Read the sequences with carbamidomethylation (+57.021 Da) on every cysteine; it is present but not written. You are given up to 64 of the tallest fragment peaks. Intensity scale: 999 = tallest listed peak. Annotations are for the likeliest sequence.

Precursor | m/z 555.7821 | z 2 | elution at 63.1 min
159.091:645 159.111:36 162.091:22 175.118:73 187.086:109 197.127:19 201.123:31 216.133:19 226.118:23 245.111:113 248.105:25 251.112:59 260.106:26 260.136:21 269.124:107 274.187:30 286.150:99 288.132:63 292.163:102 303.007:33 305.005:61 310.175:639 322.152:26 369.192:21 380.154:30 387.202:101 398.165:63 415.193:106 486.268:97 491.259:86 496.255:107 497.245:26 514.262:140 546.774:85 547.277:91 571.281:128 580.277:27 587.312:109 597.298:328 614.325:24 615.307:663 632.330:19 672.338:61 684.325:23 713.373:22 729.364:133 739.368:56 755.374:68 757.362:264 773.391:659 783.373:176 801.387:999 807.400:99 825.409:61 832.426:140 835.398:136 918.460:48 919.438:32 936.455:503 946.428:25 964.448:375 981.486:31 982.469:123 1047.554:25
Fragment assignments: nothing assigned
Call: unidentified
Observed mass: 1109.550 Da

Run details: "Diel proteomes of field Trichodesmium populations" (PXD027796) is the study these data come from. Sample details: organism: Trichodesmium; material: colonies of mixed morphology; setting: open ocean surface, subtropical Atlantic; extract: SDS protein extract, tryptic digest. The digestion used trypsin. The peptides were measured on Q Exactive HF.